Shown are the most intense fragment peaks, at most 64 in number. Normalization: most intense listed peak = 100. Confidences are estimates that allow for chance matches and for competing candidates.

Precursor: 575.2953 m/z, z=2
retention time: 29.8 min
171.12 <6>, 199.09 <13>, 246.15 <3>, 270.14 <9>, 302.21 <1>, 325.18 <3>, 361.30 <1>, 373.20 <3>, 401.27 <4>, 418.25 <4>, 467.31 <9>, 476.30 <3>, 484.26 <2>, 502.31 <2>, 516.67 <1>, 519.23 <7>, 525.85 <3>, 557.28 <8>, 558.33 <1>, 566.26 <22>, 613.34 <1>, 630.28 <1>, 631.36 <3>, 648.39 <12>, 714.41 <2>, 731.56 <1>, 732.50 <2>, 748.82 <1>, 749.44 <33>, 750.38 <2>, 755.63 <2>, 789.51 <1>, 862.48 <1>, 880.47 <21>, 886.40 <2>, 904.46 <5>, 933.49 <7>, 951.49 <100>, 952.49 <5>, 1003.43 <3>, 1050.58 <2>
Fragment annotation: 951.49 y9; 749.44 y7; 566.26 precursor-H2O²⁺; 880.47 y8; 199.09 b2; 648.39 y6; 467.31 y9-H2O²⁺; 270.14 b3; 933.49 y9-H2O; 519.23 y5; 171.12 a2; 952.49 y9+i; 904.46 b9; 418.25 y4; 1003.43 b10; 246.15 y2; 476.30 y9²⁺; 525.85 y10²⁺; 373.20 a4; 1050.58 y10; 484.26 b5-H2O; 886.40 b9-H2O; 714.41 b7-H2O; 750.38 y7+i; 789.51 b8; 862.48 y8-H2O; 361.30 y3; 613.34 b6-H2O
Possible peptides:
1) VVAMTETGDVK (99%)
Calculated monoisotopic mass: 1148.5747 Da; Mass error: +1.1 ppm; Share of listed intensity explained: 90%; Bonds covered: 10 of 10; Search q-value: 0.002

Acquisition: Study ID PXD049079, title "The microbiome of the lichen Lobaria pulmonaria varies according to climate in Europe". The sample: organism: Lobaria pulmonaria; material: lichen thallus; extract: SDS-PAGE gel band tryptic digest. The peptides come from proteins digested with trypsin. Acquisition: CID on LTQ Orbitrap Elite. MS2 resolution: low (0.5 m/z tolerance).